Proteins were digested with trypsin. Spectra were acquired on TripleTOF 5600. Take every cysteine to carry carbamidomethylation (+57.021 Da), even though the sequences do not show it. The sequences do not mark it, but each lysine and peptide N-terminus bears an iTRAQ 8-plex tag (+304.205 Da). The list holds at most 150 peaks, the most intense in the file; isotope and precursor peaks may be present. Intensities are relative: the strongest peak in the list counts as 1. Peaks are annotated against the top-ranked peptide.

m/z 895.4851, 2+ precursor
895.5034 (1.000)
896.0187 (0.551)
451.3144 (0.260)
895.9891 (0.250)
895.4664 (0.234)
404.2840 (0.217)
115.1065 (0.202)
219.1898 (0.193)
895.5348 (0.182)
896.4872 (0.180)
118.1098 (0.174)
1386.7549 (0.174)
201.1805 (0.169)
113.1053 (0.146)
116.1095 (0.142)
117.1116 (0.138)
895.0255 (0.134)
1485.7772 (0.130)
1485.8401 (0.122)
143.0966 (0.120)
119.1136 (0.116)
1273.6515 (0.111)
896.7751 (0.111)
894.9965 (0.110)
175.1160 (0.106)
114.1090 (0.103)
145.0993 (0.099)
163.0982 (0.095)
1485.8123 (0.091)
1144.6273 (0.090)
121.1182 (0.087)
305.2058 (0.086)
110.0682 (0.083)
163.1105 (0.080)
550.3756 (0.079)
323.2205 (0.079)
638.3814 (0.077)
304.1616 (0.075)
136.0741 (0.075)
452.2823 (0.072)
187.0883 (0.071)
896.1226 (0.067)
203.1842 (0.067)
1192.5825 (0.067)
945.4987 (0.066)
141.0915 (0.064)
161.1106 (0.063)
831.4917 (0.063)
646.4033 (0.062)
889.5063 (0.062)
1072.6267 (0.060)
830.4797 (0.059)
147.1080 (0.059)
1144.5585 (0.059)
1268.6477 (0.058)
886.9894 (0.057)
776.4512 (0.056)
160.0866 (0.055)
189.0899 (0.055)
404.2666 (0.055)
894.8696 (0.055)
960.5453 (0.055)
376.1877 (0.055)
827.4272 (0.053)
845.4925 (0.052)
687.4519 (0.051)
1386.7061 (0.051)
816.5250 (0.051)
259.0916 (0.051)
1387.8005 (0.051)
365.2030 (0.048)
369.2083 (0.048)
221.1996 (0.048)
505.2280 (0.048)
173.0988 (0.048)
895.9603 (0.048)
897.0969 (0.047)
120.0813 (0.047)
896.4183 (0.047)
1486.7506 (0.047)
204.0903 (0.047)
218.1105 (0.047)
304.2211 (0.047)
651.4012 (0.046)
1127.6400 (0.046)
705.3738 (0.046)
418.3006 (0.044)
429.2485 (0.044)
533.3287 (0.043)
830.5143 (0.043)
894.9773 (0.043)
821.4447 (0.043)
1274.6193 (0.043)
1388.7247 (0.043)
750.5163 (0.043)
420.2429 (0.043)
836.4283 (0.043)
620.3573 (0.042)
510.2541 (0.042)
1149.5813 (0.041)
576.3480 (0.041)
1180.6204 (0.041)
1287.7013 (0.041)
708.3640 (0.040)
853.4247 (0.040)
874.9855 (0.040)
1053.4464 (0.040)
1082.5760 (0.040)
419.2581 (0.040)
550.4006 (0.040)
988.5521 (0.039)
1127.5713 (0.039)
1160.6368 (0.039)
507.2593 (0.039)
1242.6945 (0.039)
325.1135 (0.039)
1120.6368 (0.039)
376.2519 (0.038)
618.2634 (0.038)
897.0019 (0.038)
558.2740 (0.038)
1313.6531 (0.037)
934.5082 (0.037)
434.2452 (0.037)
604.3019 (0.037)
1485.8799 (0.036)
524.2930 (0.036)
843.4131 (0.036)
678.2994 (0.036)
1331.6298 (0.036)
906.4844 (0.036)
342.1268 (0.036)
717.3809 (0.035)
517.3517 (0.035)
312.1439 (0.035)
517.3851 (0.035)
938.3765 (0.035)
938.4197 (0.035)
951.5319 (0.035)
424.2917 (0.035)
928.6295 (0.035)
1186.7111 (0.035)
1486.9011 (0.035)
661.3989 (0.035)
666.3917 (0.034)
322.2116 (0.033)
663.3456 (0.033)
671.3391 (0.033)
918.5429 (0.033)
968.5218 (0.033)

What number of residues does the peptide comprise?
13 residues.

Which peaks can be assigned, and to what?
175.1160 (y1 +R), 376.1877 (y3 +NS), 505.2280 (y4 +E), 604.3019 (y5 +V), 717.3809 (y6 +L), 830.4797 (y7 +L), 945.4987 (y8 +D), 1273.6515 (y11 +EAQ), 1386.7061 (y12 +I), 404.2840 (b1 +V), 517.3517 (b2 +I), 646.4033 (b3 +E), 845.4925 (b5 +AQ), 960.5453 (b6 +D), 1186.7111 (b8 +LL), 1127.5713 (y10-17), 886.9894 (precursor-17(2+)), 113.1053 (tag reporter), 114.1090 (tag reporter), 115.1065 (tag reporter), 116.1095 (tag reporter), 117.1116 (tag reporter), 118.1098 (tag reporter), 119.1136 (tag reporter), 121.1182 (tag reporter)

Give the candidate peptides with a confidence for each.
VIEAQDLLVENSR [99%]

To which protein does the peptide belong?
C2 domain-containing protein (Ahy_A02g010083, A0A445EJ13), residues 437 to 449 (shared; other genes: 1).